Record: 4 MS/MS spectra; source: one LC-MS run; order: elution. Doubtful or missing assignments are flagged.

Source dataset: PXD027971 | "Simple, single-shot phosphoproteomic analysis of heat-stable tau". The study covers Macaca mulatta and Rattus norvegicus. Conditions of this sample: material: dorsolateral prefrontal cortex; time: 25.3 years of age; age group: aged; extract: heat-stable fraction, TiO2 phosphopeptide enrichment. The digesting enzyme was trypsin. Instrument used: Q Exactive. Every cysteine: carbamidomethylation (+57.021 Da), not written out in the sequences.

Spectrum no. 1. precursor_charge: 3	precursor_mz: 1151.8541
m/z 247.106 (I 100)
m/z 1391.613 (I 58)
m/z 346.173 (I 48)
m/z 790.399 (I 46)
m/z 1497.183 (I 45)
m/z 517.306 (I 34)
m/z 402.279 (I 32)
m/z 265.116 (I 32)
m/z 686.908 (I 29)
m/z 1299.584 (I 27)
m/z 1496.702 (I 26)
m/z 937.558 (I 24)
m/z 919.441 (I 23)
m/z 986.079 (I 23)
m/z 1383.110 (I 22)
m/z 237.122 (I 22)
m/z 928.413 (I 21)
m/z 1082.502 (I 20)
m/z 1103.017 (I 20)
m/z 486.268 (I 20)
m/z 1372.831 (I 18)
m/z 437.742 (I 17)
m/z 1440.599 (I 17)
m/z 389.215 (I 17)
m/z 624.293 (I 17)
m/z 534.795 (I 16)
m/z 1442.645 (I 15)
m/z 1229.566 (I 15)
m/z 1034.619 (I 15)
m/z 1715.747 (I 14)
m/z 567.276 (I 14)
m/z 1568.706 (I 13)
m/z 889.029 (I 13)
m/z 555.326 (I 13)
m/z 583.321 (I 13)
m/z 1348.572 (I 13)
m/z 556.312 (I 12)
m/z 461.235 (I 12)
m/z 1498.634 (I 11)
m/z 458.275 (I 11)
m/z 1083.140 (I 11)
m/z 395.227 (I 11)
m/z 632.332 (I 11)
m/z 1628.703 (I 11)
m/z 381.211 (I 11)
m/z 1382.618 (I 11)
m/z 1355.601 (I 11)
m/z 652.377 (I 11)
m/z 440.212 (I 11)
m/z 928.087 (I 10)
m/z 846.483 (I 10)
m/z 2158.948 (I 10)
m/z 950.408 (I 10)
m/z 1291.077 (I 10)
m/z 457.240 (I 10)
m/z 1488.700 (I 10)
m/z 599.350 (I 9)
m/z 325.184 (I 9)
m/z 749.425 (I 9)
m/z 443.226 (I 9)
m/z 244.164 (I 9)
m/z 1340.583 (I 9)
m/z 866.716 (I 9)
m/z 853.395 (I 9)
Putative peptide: YTVPLPSPVQDSENLSGESGS(+79.97)FYEGTDDKVR
Reliability: 85%
Alternatives: YTVPLPSPVQDSENLSGES(+79.97)GSFYEGTDDKVR (prob. 15%)
These differ only in where the modification sits.
Formula: C146H222N37O58P | Backbone bonds with an ion: 11 of 30 | Measured neutral mass: 3452.540 Da | Order not fixed by the main ion series: Y1-T2, V3-P4, P6-S7, P8-S21, G25-T26, K29-R31
Assignments for the leading candidate:
m/z 247.106 (I 100) "b(2)-H2O"
m/z 1391.613 (I 58) "y(26)-H3PO4^2"
m/z 346.173 (I 48) "b(3)-H2O"
m/z 790.399 (I 46) "y(7)"
m/z 1497.183 (I 45) "?"
m/z 517.306 (I 34) "y(4)"
m/z 402.279 (I 32) "y(3)"
m/z 265.116 (I 32) "b(2)"
m/z 686.908 (I 29) "?"
m/z 1299.584 (I 27) "y(24)-H3PO4^2"
m/z 1496.702 (I 26) "?"
m/z 937.558 (I 24) "?"
m/z 919.441 (I 23) "y(8)"
m/z 986.079 (I 23) "?"
m/z 1383.110 (I 22) "?"
m/z 237.122 (I 22) "a(2)"
m/z 928.413 (I 21) "?"
m/z 1082.502 (I 20) "y(9)"
m/z 1103.017 (I 20) "?"
m/z 486.268 (I 20) "?"
m/z 1372.831 (I 18) "?"
m/z 437.742 (I 17) "?"
m/z 1440.599 (I 17) "y(26)^2"
m/z 389.215 (I 17) "?"
m/z 624.293 (I 17) "internal PSPVQD"
m/z 534.795 (I 16) "?"
m/z 1442.645 (I 15) "y(13)-H3PO4"
m/z 1229.566 (I 15) "y(10)"
m/z 1034.619 (I 15) "?"
m/z 1715.747 (I 14) "y(16)-H3PO4"
m/z 567.276 (I 14) "?"
m/z 1568.706 (I 13) "?"
m/z 889.029 (I 13) "?"
m/z 555.326 (I 13) "?"
m/z 583.321 (I 13) "?"
m/z 1348.572 (I 13) "y(24)^2"
m/z 556.312 (I 12) "b(5)-H2O"
m/z 461.235 (I 12) "b(4)"
m/z 1498.634 (I 11) "?"
m/z 458.275 (I 11) "?"
m/z 1083.140 (I 11) "?"
m/z 395.227 (I 11) "internal PLPS"
m/z 632.332 (I 11) "y(5)"
m/z 1628.703 (I 11) "y(15)-H3PO4"
m/z 381.211 (I 11) "internal PSPV"
m/z 1382.618 (I 11) "?"
m/z 1355.601 (I 11) "y(12)-H3PO4"
m/z 652.377 (I 11) "?"
m/z 440.212 (I 11) "internal PVQD"
m/z 928.087 (I 10) "?"
m/z 846.483 (I 10) "?"
m/z 2158.948 (I 10) "y(20)-H3PO4"
m/z 950.408 (I 10) "?"
m/z 1291.077 (I 10) "?"
m/z 457.240 (I 10) "?"
m/z 1488.700 (I 10) "?"
m/z 599.350 (I 9) "?"
m/z 325.184 (I 9) "internal PVQ"
m/z 749.425 (I 9) "?"
m/z 443.226 (I 9) "b(4)-H2O"
m/z 244.164 (I 9) "?"
m/z 1340.583 (I 9) "?"
m/z 866.716 (I 9) "?"
m/z 853.395 (I 9) "?"

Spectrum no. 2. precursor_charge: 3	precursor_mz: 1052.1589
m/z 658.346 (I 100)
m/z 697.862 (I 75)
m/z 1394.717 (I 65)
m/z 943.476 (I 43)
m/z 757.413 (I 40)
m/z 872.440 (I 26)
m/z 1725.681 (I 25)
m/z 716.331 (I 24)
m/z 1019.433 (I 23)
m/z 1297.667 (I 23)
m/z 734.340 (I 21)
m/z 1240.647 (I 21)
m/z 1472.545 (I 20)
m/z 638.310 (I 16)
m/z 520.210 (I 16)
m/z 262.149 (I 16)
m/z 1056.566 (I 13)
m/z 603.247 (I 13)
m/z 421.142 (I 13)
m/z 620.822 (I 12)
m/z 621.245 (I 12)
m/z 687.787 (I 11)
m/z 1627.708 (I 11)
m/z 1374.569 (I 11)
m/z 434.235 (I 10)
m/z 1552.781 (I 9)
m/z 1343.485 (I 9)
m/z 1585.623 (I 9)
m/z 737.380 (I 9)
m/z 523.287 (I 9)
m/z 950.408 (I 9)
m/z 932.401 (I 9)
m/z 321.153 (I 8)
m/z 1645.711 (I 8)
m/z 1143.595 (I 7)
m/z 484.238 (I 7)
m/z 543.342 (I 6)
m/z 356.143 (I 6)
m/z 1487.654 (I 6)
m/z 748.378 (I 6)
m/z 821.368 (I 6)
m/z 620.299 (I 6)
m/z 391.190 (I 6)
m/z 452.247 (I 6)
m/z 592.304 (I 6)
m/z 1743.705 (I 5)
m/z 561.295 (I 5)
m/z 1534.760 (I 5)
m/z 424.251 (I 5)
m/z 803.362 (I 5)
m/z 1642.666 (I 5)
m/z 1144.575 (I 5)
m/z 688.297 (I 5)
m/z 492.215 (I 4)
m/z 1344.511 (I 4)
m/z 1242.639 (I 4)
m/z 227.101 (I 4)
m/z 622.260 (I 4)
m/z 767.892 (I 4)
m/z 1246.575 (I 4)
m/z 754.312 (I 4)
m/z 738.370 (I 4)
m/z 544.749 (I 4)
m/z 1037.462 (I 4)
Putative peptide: ENGHVTISES(+79.97)PEELGTPGPSLADVPGLESR
Reliability: 70%
Alternatives: ENGHVTIS(+79.97)ESPEELGTPGPSLADVPGLESR (prob. 10%); ENGHVT(+79.97)ISESPEELGTPGPSLADVPGLESR (prob. 5%)
These differ only in where the modification sits.
Measured neutral mass: 3153.455 Da
Assignments for the leading candidate:
m/z 658.346 (I 100) "y(6)"
m/z 697.862 (I 75) "y(14)^2"
m/z 1394.717 (I 65) "y(14)"
m/z 943.476 (I 43) "y(9)"
m/z 757.413 (I 40) "y(7)"
m/z 872.440 (I 26) "y(8)"
m/z 1725.681 (I 25) "?"
m/z 716.331 (I 24) "?"
m/z 1019.433 (I 23) "?"
m/z 1297.667 (I 23) "y(13)"
m/z 734.340 (I 21) "b(7)-NH3"
m/z 1240.647 (I 21) "y(12)"
m/z 1472.545 (I 20) "b(13)-NH3"
m/z 638.310 (I 16) "?"
m/z 520.210 (I 16) "b(5)-NH3"
m/z 262.149 (I 16) "y(2)"
m/z 1056.566 (I 13) "y(10)"
m/z 603.247 (I 13) "?"
m/z 421.142 (I 13) "b(4)-NH3"
m/z 620.822 (I 12) "y(12)^2"
m/z 621.245 (I 12) "?"
m/z 687.787 (I 11) "?"
m/z 1627.708 (I 11) "?"
m/z 1374.569 (I 11) "?"
m/z 434.235 (I 10) "?"
m/z 1552.781 (I 9) "y(16)"
m/z 1343.485 (I 9) "?"
m/z 1585.623 (I 9) "b(14)-NH3"
m/z 737.380 (I 9) "?"
m/z 523.287 (I 9) "internal PGPSLA"
m/z 950.408 (I 9) "b(9)-NH3"
m/z 932.401 (I 9) "?"
m/z 321.153 (I 8) "?"
m/z 1645.711 (I 8) "?"
m/z 1143.595 (I 7) "y(11)"
m/z 484.238 (I 7) "internal PSLAD"
m/z 543.342 (I 6) "?"
m/z 356.143 (I 6) "internal PEE"
m/z 1487.654 (I 6) "?"
m/z 748.378 (I 6) "y(15)^2"
m/z 821.368 (I 6) "b(8)-NH3"
m/z 620.299 (I 6) "?"
m/z 391.190 (I 6) "y(3)"
m/z 452.247 (I 6) "internal PGPSL"
m/z 592.304 (I 6) "?"
m/z 1743.705 (I 5) "b(16)-NH3"
m/z 561.295 (I 5) "y(5)"
m/z 1534.760 (I 5) "y(16)-H2O"
m/z 424.251 (I 5) "?"
m/z 803.362 (I 5) "?"
m/z 1642.666 (I 5) "?"
m/z 1144.575 (I 5) "?"
m/z 688.297 (I 5) "?"
m/z 492.215 (I 4) "?"
m/z 1344.511 (I 4) "?"
m/z 1242.639 (I 4) "?"
m/z 227.101 (I 4) "internal PE"
m/z 622.260 (I 4) "?"
m/z 767.892 (I 4) "y(16)-H2O^2"
m/z 1246.575 (I 4) "?"
m/z 754.312 (I 4) "?"
m/z 738.370 (I 4) "?"
m/z 544.749 (I 4) "?"
m/z 1037.462 (I 4) "?"

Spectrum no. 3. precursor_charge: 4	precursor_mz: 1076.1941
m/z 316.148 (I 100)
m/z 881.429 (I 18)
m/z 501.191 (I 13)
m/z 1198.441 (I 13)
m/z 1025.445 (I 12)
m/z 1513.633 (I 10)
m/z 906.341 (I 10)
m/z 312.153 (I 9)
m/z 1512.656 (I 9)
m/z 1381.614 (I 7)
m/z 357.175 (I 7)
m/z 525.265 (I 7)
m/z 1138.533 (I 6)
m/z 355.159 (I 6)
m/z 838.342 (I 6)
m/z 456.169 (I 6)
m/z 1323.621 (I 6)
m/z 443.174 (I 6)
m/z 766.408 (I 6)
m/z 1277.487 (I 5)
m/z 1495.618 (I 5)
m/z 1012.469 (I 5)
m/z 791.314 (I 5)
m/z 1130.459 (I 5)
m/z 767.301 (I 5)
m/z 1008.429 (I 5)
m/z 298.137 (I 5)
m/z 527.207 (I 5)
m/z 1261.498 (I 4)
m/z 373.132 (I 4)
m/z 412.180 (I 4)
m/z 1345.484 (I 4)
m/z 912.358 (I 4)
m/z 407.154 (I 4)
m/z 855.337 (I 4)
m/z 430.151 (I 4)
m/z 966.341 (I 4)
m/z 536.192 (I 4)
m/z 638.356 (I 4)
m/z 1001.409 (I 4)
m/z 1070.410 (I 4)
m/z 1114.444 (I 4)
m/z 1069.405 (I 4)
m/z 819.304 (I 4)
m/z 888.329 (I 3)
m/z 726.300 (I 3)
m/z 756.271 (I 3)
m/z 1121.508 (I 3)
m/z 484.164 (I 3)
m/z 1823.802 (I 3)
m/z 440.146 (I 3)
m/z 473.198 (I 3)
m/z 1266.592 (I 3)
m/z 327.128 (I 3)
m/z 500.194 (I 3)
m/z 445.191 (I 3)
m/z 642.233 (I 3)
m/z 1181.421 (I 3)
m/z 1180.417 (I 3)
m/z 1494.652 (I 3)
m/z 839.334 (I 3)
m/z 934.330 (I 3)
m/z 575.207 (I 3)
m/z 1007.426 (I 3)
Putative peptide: NEEGAPQEGILQDMPVDPDNEAYEM(+15.99)PSEEGYQDYEPEA
Reliability: 90%
Formula: C181H261N43O75S2 | Backbone bonds with an ion: 14 of 37 | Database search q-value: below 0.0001 | Measured neutral mass: 4300.747 Da | Order not fixed by the main ion series: N1-E3, P6-Q7, P15-D17, P18-Y34, P36-A38
Assignments:
m/z 316.148 (I 100) "y(3)"
m/z 881.429 (I 18) "?"
m/z 501.191 (I 13) "b(5)"
m/z 1198.441 (I 13) "?"
m/z 1025.445 (I 12) "b(10)"
m/z 1513.633 (I 10) "?"
m/z 906.341 (I 10) "?"
m/z 312.153 (I 9) "internal PVD"
m/z 1512.656 (I 9) "b(14)"
m/z 1381.614 (I 7) "b(13)"
m/z 357.175 (I 7) "internal LQD"
m/z 525.265 (I 7) "internal PQEGI"
m/z 1138.533 (I 6) "b(11)"
m/z 355.159 (I 6) "internal PQE"
m/z 838.342 (I 6) "?"
m/z 456.169 (I 6) "internal PDNE"
m/z 1323.621 (I 6) "?"
m/z 443.174 (I 6) "internal PSEE"
m/z 766.408 (I 6) "?"
m/z 1277.487 (I 5) "?"
m/z 1495.618 (I 5) "b(14)-NH3"
m/z 1012.469 (I 5) "?"
m/z 791.314 (I 5) "?"
m/z 1130.459 (I 5) "?"
m/z 767.301 (I 5) "?"
m/z 1008.429 (I 5) "b(10)-NH3"
m/z 298.137 (I 5) "y(3)-H2O"
m/z 527.207 (I 5) "internal PDNEA"
m/z 1261.498 (I 4) "?"
m/z 373.132 (I 4) "b(3)"
m/z 412.180 (I 4) "internal PQEG"
m/z 1345.484 (I 4) "?"
m/z 912.358 (I 4) "b(9)"
m/z 407.154 (I 4) "internal YQD"
m/z 855.337 (I 4) "b(8)"
m/z 430.151 (I 4) "b(4)"
m/z 966.341 (I 4) "?"
m/z 536.192 (I 4) "internal QDYE"
m/z 638.356 (I 4) "?"
m/z 1001.409 (I 4) "?"
m/z 1070.410 (I 4) "?"
m/z 1114.444 (I 4) "?"
m/z 1069.405 (I 4) "?"
m/z 819.304 (I 4) "?"
m/z 888.329 (I 3) "?"
m/z 726.300 (I 3) "b(7)"
m/z 756.271 (I 3) "?"
m/z 1121.508 (I 3) "b(11)-NH3"
m/z 484.164 (I 3) "b(5)-NH3"
m/z 1823.802 (I 3) "b(17)"
m/z 440.146 (I 3) "internal YEM(+15.99)"
m/z 473.198 (I 3) "a(5)"
m/z 1266.592 (I 3) "b(12)"
m/z 327.128 (I 3) "internal PDN"
m/z 500.194 (I 3) "internal PSEEG"
m/z 445.191 (I 3) "y(4)"
m/z 642.233 (I 3) "?"
m/z 1181.421 (I 3) "?"
m/z 1180.417 (I 3) "?"
m/z 1494.652 (I 3) "b(14)-H2O"
m/z 839.334 (I 3) "?"
m/z 934.330 (I 3) "?"
m/z 575.207 (I 3) "?"
m/z 1007.426 (I 3) "b(10)-H2O"

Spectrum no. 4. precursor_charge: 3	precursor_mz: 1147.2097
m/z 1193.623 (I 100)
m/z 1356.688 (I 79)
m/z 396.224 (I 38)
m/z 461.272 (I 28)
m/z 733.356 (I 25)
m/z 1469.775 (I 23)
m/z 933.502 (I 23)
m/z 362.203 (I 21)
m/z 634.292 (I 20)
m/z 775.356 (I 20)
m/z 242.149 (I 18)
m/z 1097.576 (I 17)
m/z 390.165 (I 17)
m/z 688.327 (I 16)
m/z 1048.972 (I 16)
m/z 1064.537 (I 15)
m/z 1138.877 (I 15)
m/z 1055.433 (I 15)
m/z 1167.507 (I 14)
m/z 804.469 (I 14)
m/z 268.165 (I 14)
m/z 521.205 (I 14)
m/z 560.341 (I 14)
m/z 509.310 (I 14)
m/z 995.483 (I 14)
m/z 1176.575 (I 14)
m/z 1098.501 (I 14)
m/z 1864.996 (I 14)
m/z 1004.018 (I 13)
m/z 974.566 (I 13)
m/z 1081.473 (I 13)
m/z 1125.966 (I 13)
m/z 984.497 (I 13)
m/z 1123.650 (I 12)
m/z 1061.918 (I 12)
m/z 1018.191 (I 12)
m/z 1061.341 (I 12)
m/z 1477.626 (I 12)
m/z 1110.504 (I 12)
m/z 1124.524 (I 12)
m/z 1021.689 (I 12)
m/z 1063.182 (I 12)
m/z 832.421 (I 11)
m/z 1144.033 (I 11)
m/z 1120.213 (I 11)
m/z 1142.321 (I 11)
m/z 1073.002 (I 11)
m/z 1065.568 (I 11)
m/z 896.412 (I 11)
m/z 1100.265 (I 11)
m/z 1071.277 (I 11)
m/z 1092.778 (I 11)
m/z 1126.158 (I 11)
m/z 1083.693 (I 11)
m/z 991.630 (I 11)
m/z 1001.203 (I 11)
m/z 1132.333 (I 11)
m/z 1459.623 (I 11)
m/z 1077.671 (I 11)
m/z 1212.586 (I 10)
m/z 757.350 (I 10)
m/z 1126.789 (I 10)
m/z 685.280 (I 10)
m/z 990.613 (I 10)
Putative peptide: LQS(+79.97)TEFSPSGSETGSPGLQIYPYEMLVVTNK
Reliability: 25%
Alternatives: LQSTEFS(+79.97)PSGSETGSPGLQIYPYEMLVVTNK (prob. 25%); LQST(+79.97)EFSPSGSETGSPGLQIYPYEMLVVTNK (prob. 15%); LQSTEFSPSGSETGS(+79.97)PGLQIYPYEMLVVTNK (prob. 10%)
These differ only in where the modification sits.
Measured neutral mass: 3438.607 Da
Assignments for the leading candidate:
m/z 1193.623 (I 100) "y(10)"
m/z 1356.688 (I 79) "y(11)"
m/z 396.224 (I 38) "internal PGLQ"
m/z 461.272 (I 28) "y(4)"
m/z 733.356 (I 25) "internal PYEMLV"
m/z 1469.775 (I 23) "y(12)"
m/z 933.502 (I 23) "y(8)"
m/z 362.203 (I 21) "y(3)"
m/z 634.292 (I 20) "internal PYEML"
m/z 775.356 (I 20) "b(7)-H3PO4"
m/z 242.149 (I 18) "b(2)"
m/z 1097.576 (I 17) "?"
m/z 390.165 (I 17) "internal PYE"
m/z 688.327 (I 16) "b(6)-H3PO4"
m/z 1048.972 (I 16) "?"
m/z 1064.537 (I 15) "?"
m/z 1138.877 (I 15) "?"
m/z 1055.433 (I 15) "?"
m/z 1167.507 (I 14) "?"
m/z 804.469 (I 14) "y(7)"
m/z 268.165 (I 14) "internal PGL"
m/z 521.205 (I 14) "internal PYEM"
m/z 560.341 (I 14) "y(5)"
m/z 509.310 (I 14) "internal PGLQI"
m/z 995.483 (I 14) "?"
m/z 1176.575 (I 14) "?"
m/z 1098.501 (I 14) "?"
m/z 1864.996 (I 14) "y(16)"
m/z 1004.018 (I 13) "?"
m/z 974.566 (I 13) "?"
m/z 1081.473 (I 13) "?"
m/z 1125.966 (I 13) "?"
m/z 984.497 (I 13) "?"
m/z 1123.650 (I 12) "?"
m/z 1061.918 (I 12) "?"
m/z 1018.191 (I 12) "?"
m/z 1061.341 (I 12) "?"
m/z 1477.626 (I 12) "?"
m/z 1110.504 (I 12) "?"
m/z 1124.524 (I 12) "?"
m/z 1021.689 (I 12) "?"
m/z 1063.182 (I 12) "?"
m/z 832.421 (I 11) "?"
m/z 1144.033 (I 11) "?"
m/z 1120.213 (I 11) "?"
m/z 1142.321 (I 11) "?"
m/z 1073.002 (I 11) "?"
m/z 1065.568 (I 11) "?"
m/z 896.412 (I 11) "?"
m/z 1100.265 (I 11) "?"
m/z 1071.277 (I 11) "?"
m/z 1092.778 (I 11) "?"
m/z 1126.158 (I 11) "?"
m/z 1083.693 (I 11) "?"
m/z 991.630 (I 11) "?"
m/z 1001.203 (I 11) "?"
m/z 1132.333 (I 11) "?"
m/z 1459.623 (I 11) "?"
m/z 1077.671 (I 11) "?"
m/z 1212.586 (I 10) "?"
m/z 757.350 (I 10) "?"
m/z 1126.789 (I 10) "?"
m/z 685.280 (I 10) "?"
m/z 990.613 (I 10) "?"